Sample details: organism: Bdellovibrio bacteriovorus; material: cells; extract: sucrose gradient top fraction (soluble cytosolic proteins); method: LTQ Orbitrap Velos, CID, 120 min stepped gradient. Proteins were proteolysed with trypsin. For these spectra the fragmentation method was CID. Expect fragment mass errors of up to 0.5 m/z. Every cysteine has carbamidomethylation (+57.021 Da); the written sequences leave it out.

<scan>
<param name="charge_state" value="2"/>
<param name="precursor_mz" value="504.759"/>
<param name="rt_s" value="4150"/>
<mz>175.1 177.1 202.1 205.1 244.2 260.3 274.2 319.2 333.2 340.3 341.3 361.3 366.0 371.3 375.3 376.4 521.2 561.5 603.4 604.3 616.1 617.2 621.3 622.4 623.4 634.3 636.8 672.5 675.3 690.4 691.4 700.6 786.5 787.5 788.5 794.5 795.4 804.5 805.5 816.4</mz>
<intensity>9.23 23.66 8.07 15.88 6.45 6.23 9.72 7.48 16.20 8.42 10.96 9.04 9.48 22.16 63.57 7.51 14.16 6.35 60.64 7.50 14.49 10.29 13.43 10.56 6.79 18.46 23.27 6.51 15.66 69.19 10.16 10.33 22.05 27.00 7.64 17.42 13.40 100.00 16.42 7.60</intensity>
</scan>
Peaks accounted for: 175.1 [y1], 274.2 [y2], 375.3 [y3], 603.4 [y5], 690.4 [y6], 804.5 [y7], 205.1 [b2], 319.2 [b3], 521.2 [b5], 634.3 [b6], 672.5 [y6-H2O], 786.5 [y7-H2O], 787.5 [y7-NH3], 816.4 [b8-H2O], 177.1 [a2], 376.4 [y3 isotope], 604.3 [y5 isotope], 691.4 [y6 isotope], 788.5 [y7-NH3 isotope], 805.5 [y7 isotope]
Plausible peptides:
  GFNSDITVR (99%)
Modifications: none; Molecular formula: C43H69N13O15; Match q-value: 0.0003; Neutral mass: 1007.503 Da